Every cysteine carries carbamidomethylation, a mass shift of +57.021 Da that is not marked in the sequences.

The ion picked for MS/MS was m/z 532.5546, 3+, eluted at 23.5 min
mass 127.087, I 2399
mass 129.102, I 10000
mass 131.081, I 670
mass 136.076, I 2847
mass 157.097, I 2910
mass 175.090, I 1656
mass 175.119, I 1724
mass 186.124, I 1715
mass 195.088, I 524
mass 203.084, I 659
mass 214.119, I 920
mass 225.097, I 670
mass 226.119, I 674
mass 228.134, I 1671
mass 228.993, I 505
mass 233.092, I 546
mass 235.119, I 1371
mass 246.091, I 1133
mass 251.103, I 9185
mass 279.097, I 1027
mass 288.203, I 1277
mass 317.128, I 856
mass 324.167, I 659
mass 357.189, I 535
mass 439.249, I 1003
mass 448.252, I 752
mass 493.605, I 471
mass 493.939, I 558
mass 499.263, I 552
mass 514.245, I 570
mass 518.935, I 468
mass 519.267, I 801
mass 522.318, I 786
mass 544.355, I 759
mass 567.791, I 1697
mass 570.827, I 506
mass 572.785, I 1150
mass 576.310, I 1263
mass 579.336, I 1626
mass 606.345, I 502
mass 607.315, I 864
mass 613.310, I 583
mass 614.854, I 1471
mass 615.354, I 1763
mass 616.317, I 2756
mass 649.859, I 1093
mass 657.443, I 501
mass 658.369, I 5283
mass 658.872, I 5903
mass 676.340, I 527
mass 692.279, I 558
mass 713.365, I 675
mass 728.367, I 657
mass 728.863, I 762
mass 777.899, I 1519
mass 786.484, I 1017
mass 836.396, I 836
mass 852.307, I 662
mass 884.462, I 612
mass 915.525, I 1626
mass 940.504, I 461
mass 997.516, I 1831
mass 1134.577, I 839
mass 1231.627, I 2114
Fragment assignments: y1 175.119; y6 692.279; y7 852.307; b2 195.088; b5 514.245; b6 613.310; immonium Y 136.076
Potential peptides: {"GHVGYVMCDNCGAR": 0.90}
Mods: only the fixed ones
Formula: C63H98N22O21S3
Calculated monoisotopic mass: 1594.6439 Da
Precursor error: -1.2 ppm
Intensity explained: 8%
Backbone bonds with an ion: 6 of 13
Observed mass: 1594.642 Da
Order not fixed by the main ion series: G1-H2, V3-Y5, D9-A13
Another precursor seems to contribute: GVAMNVVSHPHGGGLHQSVSR (4+), giving b2 157.097; b3 228.134; y4 448.252; y5 576.310; y6 713.365; y10 997.516; y11 1134.577; y12 1231.627

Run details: The sample: organism: Metallosphaera javensis; material: whole cells; treatment: none (host monoculture). Peptides were produced with trypsin as the protease. Setup: Orbitrap Exploris 480, HCD.